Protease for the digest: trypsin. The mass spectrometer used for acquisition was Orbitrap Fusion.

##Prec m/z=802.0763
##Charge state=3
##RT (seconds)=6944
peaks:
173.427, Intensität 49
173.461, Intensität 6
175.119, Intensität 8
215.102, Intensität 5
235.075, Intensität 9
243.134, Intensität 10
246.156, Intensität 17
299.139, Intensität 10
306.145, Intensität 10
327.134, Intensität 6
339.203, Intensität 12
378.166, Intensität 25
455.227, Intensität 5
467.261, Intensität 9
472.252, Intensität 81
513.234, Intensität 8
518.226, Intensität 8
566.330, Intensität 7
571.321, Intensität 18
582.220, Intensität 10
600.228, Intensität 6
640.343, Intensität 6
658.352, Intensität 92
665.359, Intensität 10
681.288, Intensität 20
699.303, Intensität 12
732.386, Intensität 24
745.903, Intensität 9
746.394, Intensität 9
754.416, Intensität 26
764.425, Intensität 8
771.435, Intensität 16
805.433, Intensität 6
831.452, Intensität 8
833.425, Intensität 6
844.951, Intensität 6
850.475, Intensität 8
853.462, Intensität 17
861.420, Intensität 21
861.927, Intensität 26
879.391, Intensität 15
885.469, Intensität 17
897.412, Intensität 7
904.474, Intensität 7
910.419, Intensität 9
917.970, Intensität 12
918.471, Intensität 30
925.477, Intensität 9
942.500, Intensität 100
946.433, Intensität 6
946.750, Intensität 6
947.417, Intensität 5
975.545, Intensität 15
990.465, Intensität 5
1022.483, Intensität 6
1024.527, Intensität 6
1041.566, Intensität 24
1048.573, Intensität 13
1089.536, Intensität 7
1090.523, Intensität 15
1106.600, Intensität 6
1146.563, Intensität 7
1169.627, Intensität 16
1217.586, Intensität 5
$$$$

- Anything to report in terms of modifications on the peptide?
  Negative.

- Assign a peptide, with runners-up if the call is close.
  1) VDYYGTPTPLQQVGNISVPEAR (0.99)

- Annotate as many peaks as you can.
  175.12 → y1
215.10 → b2
246.16 → y2
299.14 → int(YY-CO)
327.13 → int(YY)
339.20 → int(PLQ)
378.17 → b3
455.23 → y4-NH3
467.26 → int(PLQQ)
472.25 → y4
566.33 → int(PLQQV)
571.32 → y5
640.34 → y6-H2O
658.35 → y6
665.36 → int(PTPLQQ)
681.29 → b6-H2O
699.30 → b6
745.90 → y14-NH3²⁺
754.42 → y14²⁺
771.44 → y7
844.95 → y16-NH3²⁺
853.46 → y16²⁺
879.39 → b8-H2O
885.47 → y8
925.48 → y9-NH3
942.50 → y9
1041.57 → y10
1169.63 → y11
1217.59 → b11-H2O

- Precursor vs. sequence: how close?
  0.0 ppm, based on a calculated m/z of 802.0763.

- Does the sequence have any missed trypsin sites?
  Zero.

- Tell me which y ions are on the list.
  y1, y2, y4, y5, y6, y7, y8, y9, y10, y11, y14 and y16.